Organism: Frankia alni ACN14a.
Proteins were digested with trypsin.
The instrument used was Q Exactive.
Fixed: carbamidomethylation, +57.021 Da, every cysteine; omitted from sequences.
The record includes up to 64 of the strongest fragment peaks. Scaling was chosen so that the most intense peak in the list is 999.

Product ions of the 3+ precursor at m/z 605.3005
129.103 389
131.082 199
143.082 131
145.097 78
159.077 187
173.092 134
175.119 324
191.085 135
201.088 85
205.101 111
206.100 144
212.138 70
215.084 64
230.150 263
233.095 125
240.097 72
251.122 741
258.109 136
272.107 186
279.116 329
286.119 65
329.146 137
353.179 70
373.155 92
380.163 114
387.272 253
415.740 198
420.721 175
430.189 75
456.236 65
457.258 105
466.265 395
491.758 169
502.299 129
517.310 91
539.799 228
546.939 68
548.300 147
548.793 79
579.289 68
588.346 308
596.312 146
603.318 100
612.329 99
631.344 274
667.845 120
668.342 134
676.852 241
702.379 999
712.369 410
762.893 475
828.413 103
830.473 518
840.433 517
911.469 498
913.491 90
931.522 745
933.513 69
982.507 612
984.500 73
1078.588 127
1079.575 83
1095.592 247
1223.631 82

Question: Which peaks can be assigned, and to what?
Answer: 982.507 (y9) | 840.433 (y7) | 911.469 (y8) | 762.893 (y14 2+) | 712.369 (y13 2+) | 175.119 (y1) | 588.346 (y5) | 1095.592 (y10) | 676.852 (y12 2+) | 131.082 (a2) | 159.077 (b2) | 272.107 (b3-H2O) | 420.721 (y7 2+) | 491.758 (y9 2+) | 548.300 (y10 2+) | 329.146 (internal AEQ) | 258.109 (internal EQ) | 173.092 (internal TA) | 668.342 (y12-NH3 2+) | 143.082 (internal AA) | 233.095 (internal MT) | 667.845 (y12-H2O 2+) | 205.101 (internal MT-CO) | 828.413 (y15 2+) | 603.318 (y11-H2O 2+) | 612.329 (y11 2+) | 373.155 (b4-H2O) | 517.310 (y4) | 201.088 (internal AE) | 145.097 (internal TA-CO) | 240.097 (internal EQ-H2O) | 456.236 (y8 2+) | 215.084 (internal MT-H2O)

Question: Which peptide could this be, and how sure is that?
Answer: ASMTAEQLAAHDATLQR [near certain, 99%]
Probable second peptide in the scan: MFTKAEDVLR, 2+, precursor 605.32. Ions: 279.116 (b2) | 380.163 (b3) | 387.272 (y3) | 502.299 (y4) | 631.344 (y5) | 702.379 (y6) | 830.473 (y7) | 931.522 (y8) | 1078.588 (y9)